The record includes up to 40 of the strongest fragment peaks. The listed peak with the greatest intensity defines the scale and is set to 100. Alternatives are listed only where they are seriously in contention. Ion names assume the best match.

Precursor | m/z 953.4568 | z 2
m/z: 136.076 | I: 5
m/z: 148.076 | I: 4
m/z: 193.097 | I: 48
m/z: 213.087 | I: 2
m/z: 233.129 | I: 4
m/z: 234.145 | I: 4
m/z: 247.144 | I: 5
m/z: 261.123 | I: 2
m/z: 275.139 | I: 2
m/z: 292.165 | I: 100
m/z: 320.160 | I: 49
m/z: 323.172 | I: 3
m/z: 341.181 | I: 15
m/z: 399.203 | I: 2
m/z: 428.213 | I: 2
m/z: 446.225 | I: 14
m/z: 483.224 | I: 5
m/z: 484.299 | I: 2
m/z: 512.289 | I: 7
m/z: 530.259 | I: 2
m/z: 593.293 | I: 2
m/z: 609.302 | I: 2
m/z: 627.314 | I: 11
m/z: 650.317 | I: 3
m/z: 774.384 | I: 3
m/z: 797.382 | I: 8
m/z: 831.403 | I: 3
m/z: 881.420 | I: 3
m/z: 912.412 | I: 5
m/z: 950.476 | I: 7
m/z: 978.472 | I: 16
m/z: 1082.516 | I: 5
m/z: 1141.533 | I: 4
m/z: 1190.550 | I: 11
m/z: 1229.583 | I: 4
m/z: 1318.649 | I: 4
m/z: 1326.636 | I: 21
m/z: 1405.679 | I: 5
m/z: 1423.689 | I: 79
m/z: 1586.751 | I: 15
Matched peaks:
ion	m/z
a2	292.17
y13	1423.69
b2	320.16
a1	193.10
y12	1326.64
y14	1586.75
int PDK	341.18
y4	446.23
int PPFGID	627.31
y7	797.38
int PPFGI	512.29
y8	912.41
y10	1082.52
y13-H2O	1405.68
b3	483.22
Y immonium	136.08
y2	234.15
int YP-CO	233.13
y11	1229.58
b7	881.42
y6	650.32
int PD	213.09
int PPFG	399.20
int YP	261.12
y5	593.29
y4-H2O	428.21
int PFGID	530.26
Assignment: (+57.02)-YVYPPFGIDFGFPDKS
Estimated probability: 0.70
Not ruled out: none
Measured neutral mass: 1904.899 Da

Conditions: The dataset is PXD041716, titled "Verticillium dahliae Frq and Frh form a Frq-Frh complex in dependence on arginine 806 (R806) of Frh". Source species: Verticillium dahliae JR2. Experimental condition: strain: JR2; material: mycelium; medium: simulated xylem medium; time: 2 days; extract: GFP pull-down eluate. Cleavage enzyme: trypsin. MS used: Q Exactive HF. Fragments with a clear isotope pattern were recalculated as singly charged ions.